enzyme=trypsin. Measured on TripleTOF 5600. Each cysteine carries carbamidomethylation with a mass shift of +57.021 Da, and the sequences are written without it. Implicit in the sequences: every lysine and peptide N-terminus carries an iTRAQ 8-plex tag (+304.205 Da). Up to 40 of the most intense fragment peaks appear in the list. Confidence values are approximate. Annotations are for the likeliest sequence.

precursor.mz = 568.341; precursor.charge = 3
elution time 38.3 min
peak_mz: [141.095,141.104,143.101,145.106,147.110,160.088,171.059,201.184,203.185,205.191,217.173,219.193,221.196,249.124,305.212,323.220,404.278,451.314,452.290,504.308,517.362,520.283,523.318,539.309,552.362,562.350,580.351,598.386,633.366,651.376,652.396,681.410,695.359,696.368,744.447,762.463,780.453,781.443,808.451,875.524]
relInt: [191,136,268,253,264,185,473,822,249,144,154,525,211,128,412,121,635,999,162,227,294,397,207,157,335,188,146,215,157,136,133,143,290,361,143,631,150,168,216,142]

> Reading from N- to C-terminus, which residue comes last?
K (lysine).

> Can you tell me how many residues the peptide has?
Number of residues: 10.

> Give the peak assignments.
451.314 is y1; 552.362 is y2; 681.410 is y3; 404.278 is b1; 517.362 is b2; 762.463 is b5; 744.447 is b5-18; 305.212 is whole tag

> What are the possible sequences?
1) VLTSGIFETK	99%

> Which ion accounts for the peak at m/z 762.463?
The peak at m/z 762.463 belongs to b5, i.e. the first 5 residues (VLTSG), charge 1+.

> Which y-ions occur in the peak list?
y1, y2 and y3.